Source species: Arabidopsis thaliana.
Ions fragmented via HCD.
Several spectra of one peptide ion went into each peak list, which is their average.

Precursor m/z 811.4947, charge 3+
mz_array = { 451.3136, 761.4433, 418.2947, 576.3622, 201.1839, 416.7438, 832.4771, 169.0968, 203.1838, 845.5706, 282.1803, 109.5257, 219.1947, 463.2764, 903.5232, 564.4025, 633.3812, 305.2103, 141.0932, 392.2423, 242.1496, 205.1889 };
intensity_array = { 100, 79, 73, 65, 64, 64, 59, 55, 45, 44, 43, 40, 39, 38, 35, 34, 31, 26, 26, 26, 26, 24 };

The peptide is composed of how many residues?
It contains 18 residues.

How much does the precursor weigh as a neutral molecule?
In daltons, 2431.462, from (m/z − 1.00728) × 3.

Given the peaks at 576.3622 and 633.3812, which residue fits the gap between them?
It works out to 57.0190, which fits glycine (G) (residue mass 57.0215).

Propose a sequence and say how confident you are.
[+304.2054]-SALGQAATTLQQLPALIK[+304.2054] - confident

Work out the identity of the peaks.
y1 (451.31); b5 (761.44); b3 (576.36); b6 (832.48); int(PA) (169.10); y5 (845.57); int(LPA) (282.18); b2 (463.28); b7 (903.52); y2 (564.40); b4 (633.38); whole tag (305.21); b1 (392.24); int(LQ) (242.15)

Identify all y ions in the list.
y1, y2 and y5.